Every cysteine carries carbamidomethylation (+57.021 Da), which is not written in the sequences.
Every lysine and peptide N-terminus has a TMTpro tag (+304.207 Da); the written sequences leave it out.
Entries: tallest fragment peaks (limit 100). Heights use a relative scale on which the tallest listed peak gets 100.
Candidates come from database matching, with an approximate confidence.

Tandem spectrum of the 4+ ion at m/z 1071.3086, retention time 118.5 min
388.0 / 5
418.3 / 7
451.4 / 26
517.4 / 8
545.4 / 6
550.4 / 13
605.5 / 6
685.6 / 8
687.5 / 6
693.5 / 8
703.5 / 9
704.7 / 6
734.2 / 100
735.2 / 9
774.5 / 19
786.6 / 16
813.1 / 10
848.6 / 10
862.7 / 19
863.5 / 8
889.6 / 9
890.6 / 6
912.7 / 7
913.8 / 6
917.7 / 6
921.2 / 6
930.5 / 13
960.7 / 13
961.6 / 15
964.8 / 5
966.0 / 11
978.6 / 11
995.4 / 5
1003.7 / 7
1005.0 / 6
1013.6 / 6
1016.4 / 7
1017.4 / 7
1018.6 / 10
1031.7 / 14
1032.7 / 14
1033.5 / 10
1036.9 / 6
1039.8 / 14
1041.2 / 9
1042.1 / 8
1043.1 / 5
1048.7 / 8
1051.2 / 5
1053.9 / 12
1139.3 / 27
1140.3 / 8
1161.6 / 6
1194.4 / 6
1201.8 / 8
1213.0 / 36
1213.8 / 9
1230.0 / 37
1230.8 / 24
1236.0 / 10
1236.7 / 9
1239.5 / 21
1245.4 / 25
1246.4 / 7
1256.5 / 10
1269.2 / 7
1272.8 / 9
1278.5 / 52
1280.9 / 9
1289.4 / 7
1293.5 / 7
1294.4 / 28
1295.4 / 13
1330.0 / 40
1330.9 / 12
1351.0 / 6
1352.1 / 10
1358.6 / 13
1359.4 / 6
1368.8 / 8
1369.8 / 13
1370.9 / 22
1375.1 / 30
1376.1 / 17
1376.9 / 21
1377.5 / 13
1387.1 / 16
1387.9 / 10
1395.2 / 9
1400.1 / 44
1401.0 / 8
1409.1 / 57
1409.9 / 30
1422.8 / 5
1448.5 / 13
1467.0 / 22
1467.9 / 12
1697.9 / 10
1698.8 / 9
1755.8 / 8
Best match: LVGEEEAGFGECDKFFYAGTPPAGLAADSHVK
P(correct): 99%
Mods: only the fixed ones | Formula: C175[13C]21H296N40[15N]6O58S | Explained intensity: 48% | Cleavages seen: 24 of 31 | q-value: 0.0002 | Order taken from the database: G3-E4, A7-F9, G10-E11, K14-F15, G24-L25
Ion assignments:
451.4: y1
550.4: y2
687.5: y3
774.5: y4
388.0: y4(2+)
889.6: y5
960.7: y6
1031.7: y7
1201.8: y9
1272.8: y10
1369.8: y11
1467.0: y12
734.2: y12(2+)
813.1: y14(2+)
848.6: y15(2+)
1003.7: y17(2+)
1293.5: y19(2+)
862.7: y19(3+)
1351.0: y20(2+)
1016.4: y23(3+)
418.3: b1
517.4: b2
703.5: b4
961.6: b6
1236.7: b9
1422.8: b11
1697.9: b13
1139.3: b15(2+)
1213.0: b16(2+)
1294.4: b17(2+)
1330.0: b18(2+)
1358.6: b19(2+)
1409.1: b20(2+)
921.2: y16-18(2+)
1448.5: b21-18(2+)
1400.1: b20-18(2+) or b20-17(2+)
890.6: y5 13C
1467.9: y12 13C
1698.8: b13 13C

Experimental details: Sample from Homo sapiens. The sample: strain: Ramos; material: cells. Peptides were generated by digestion with trypsin. These are CID spectra. Fragment tolerance: 0.5 m/z.